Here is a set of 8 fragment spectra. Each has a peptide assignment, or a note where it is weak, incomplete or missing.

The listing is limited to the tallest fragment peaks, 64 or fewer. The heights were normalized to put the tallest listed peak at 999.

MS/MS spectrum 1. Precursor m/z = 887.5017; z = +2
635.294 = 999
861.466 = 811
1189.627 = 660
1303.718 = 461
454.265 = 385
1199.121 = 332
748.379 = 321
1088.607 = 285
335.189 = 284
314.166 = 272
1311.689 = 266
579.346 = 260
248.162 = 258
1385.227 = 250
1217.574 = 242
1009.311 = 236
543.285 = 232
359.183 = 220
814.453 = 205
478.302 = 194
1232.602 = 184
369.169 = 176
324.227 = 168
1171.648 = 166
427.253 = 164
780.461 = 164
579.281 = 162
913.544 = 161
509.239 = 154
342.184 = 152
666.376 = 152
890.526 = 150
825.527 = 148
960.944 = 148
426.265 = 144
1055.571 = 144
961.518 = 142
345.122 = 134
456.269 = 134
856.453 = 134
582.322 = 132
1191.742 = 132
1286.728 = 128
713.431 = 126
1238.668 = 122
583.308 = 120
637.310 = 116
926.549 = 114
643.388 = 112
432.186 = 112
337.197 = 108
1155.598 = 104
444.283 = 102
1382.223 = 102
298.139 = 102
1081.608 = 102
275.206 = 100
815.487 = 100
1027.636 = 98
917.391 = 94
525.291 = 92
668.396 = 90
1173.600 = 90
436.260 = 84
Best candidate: SIASLLTQVLLGAGDSTK
Confidence: good, 90%
Modified residues: none; Intensity explained: 38%; Bonds covered: 9 of 17; Species: Mus musculus; Observed mass: 1772.989 Da
Labelled peaks: y2 at 248.162; y3 at 335.189; b4 at 359.183; b5-H2O at 454.265; y7 at 635.294; b7-H2O at 668.396; y8 at 748.379; b8 at 814.453; y9 at 861.466; b9 at 913.544; y11 at 1088.607; y12-H2O at 1171.648; y12 at 1189.627

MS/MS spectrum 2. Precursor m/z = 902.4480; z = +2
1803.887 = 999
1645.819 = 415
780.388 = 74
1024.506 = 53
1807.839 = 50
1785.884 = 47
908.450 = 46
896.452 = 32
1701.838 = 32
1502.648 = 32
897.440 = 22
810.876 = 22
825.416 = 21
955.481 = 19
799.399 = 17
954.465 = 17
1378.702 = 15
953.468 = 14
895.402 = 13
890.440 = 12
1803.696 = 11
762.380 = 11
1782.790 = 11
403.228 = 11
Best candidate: TGPP[+15.9949]GPSGIAGPP[+15.9949]GP[+15.9949]P[+15.9949]GAAGK
Confidence: speculative, 35%
Observed mass: 1802.881 Da
Labelled peaks: y5 at 403.228; b9-H2O at 762.380; b9 at 780.388; y9 at 799.399; b11-H2O at 890.440; y10 at 896.452; b11 at 908.450; y11 at 953.468; y11 iso1 at 954.465; y12 at 1024.506; y16 at 1378.702; y19 at 1645.819; p at 1803.887

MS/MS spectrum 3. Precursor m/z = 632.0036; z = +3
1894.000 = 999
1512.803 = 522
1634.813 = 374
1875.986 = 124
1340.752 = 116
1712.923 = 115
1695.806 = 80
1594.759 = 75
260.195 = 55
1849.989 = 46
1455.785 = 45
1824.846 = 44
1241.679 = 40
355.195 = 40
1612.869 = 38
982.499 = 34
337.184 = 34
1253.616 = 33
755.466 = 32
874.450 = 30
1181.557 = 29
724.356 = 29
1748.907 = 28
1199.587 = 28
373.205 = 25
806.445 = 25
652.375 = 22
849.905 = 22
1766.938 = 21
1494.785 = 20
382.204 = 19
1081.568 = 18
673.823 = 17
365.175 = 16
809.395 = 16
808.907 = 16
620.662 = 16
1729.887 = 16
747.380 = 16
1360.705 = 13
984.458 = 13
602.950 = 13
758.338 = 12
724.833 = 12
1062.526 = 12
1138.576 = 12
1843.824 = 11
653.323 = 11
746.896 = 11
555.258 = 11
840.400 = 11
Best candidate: QAT[-18.0106]VGDVNTDRPGLLDLK
Confidence: speculative, 35%
Observed mass: 1892.989 Da
Labelled peaks: y2 at 260.195; b4-NH3 at 365.175; b4 at 382.204; b7 at 653.323; y7 at 755.466; y15++ at 806.445; b16-H2O++ at 808.907; b16-NH3++ at 809.395; b17++ at 874.450; y11 at 1241.679; y12 at 1340.752; y13 at 1455.785; y14-H2O at 1494.785; y14 at 1512.803; b16 at 1634.813; b17-H2O at 1729.887; y17-NH3 at 1748.907; p at 1894.000

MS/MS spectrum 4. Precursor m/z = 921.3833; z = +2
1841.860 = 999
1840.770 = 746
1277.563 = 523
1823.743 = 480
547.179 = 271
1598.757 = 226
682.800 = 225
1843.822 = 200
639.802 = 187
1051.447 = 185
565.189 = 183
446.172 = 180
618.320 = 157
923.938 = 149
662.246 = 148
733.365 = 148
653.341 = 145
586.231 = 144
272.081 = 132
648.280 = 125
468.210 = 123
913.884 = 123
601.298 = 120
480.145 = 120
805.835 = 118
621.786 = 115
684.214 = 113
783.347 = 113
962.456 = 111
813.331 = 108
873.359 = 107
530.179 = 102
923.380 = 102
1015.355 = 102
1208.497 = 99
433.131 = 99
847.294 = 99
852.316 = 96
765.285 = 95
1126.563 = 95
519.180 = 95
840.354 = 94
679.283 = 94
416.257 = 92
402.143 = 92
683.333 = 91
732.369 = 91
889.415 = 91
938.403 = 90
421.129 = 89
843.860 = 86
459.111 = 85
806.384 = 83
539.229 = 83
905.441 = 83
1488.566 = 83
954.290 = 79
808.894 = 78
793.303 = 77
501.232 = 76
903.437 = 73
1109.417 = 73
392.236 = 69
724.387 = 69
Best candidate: SGSMDSPMSTENN[+0.9840]SQLR
Confidence: fair, 80%
Not ruled out: SGSMDSPMSTENNSQ[+0.9840]LR (speculative, 10%); SGSMDSPMSTEN[+0.9840]NSQLR (speculative, 5%)
Same sequence; the site is what is uncertain.
Species: Mus musculus; Observed mass: 1840.752 Da
Labelled peaks, assuming the first: y3 at 416.257; b6-H2O at 547.179; b6 at 565.189; y5-NH3 at 601.298; y5 at 618.320; b7 at 662.246; y12++ at 682.800; y6 at 732.369; y14++ at 805.835; y15-H2O++ at 840.354; y8 at 962.456; y11 at 1277.563

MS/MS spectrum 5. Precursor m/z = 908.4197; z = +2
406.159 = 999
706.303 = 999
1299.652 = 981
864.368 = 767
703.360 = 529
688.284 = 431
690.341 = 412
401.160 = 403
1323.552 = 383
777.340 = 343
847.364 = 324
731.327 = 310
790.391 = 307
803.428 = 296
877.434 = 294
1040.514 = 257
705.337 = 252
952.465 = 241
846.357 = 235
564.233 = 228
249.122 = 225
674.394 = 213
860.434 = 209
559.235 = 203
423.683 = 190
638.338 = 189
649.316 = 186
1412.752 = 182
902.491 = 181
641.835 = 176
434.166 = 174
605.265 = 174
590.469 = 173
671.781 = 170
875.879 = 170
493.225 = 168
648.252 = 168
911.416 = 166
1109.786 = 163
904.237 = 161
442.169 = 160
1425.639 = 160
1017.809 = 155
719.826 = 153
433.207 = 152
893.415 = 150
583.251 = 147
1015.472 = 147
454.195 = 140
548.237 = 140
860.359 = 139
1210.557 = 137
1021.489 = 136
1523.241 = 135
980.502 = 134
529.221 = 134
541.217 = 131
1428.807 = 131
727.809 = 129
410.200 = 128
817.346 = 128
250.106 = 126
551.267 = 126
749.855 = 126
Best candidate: ASPTSDFASPTYDLISSG
Confidence: good, 85%
Modified residues: none; Intensity explained: 28%; Bonds covered: 5 of 17; Species: Mus musculus; Observed mass: 1814.825 Da
Labelled peaks: y3 at 250.106; int. TYDL at 493.225; b6-H2O at 541.217; int. PTSDF at 548.237; b6 at 559.235; b7-H2O at 688.284; int. PTYDLI at 703.360; b7 at 706.303; b8 at 777.340; b9-H2O at 846.357; b9 at 864.368; y9 at 952.465; y10-H2O at 1021.489

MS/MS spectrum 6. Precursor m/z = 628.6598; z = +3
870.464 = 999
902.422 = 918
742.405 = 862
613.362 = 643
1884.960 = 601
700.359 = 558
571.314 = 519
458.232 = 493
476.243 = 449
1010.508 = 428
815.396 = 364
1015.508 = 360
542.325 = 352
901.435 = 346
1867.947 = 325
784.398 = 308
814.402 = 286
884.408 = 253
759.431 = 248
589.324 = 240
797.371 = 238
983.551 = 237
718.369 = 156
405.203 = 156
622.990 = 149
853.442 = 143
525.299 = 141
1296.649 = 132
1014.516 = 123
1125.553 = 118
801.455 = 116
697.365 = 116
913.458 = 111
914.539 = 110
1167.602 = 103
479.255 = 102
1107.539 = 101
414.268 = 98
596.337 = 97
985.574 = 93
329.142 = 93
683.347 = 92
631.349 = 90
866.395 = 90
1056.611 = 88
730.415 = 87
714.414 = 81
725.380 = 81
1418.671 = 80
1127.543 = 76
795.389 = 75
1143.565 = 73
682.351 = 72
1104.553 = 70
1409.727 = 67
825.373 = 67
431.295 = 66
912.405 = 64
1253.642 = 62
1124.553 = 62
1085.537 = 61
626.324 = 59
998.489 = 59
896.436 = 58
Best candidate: not identified
Observed mass: 1882.958 Da

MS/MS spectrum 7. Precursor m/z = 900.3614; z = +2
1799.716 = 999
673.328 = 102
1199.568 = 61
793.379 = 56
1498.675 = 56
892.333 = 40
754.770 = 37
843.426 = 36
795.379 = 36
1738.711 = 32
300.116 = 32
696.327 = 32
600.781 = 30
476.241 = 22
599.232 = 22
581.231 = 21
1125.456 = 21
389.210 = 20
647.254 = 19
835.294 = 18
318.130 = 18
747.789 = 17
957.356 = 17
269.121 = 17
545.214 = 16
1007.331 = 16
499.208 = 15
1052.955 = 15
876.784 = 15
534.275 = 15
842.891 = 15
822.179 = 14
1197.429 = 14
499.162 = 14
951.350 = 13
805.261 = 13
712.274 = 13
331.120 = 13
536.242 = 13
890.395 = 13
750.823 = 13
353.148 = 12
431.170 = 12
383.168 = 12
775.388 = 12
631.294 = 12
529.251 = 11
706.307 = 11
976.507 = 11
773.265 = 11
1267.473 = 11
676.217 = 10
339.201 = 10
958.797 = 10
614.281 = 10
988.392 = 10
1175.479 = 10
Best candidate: MGGGGTM[+15.9949]NMGD[-18.0106]PYGSGGQK
Confidence: speculative, 20%
Not ruled out: M[+15.9949]GGGGTMNMGD[-18.0106]PYGSGGQK (speculative, 15%)
Same sequence; the site is what is uncertain.
Observed mass: 1798.708 Da
Labelled peaks, assuming the first: y4 at 389.210; y5 at 476.241; y7 at 696.327; y14-NH3++ at 712.274; y8 at 793.379; y9 at 890.395; b11 at 1007.331; y12-NH3 at 1175.479

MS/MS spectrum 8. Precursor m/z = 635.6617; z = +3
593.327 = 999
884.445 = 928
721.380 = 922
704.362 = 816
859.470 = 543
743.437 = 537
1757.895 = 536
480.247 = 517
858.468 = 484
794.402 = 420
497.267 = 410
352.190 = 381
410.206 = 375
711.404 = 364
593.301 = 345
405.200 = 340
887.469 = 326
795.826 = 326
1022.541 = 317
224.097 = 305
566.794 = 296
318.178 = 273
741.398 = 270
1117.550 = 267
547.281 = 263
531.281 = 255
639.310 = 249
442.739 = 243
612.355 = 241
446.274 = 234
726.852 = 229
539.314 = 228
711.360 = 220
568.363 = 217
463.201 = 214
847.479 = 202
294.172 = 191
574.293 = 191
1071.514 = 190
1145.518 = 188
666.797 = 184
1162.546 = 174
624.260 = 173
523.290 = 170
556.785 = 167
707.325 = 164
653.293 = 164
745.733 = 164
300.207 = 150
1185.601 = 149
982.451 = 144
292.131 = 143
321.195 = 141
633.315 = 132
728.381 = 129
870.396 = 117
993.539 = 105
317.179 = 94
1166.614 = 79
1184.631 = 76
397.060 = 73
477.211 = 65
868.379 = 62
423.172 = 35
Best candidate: FGIKPSIN[+0.9840]YYQLADFK
Confidence: firm, 99%
Modified residues: deamidation on N8; Intensity explained: 43%; Bonds covered: 9 of 15; Species: Mus musculus; Observed mass: 1903.963 Da
Labelled peaks: b3 at 318.178; y6-H2O++ at 352.190; b4 at 446.274; y4 at 480.247; y5 at 593.327; b6-H2O at 612.355; y6-NH3 at 704.362; y6 at 721.380; b7 at 743.437; y13++ at 794.402; b8 at 858.468; y7 at 884.445; y9-NH3 at 1145.518; y9 at 1162.546; y15 at 1757.895

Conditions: Taxon: Mus musculus. Sperm lysed in 8 M urea with protease inhibitors, sonicated, BCA-quantified, trypsin-digested, TMT-labelled; UPLC coupled to timsTOF Pro; MaxQuant search against UniProt mouse. Digestion enzyme: trypsin. Tandem mass spectra were obtained on timsTOF Pro. Note that fragments of known charge are reported as if singly charged.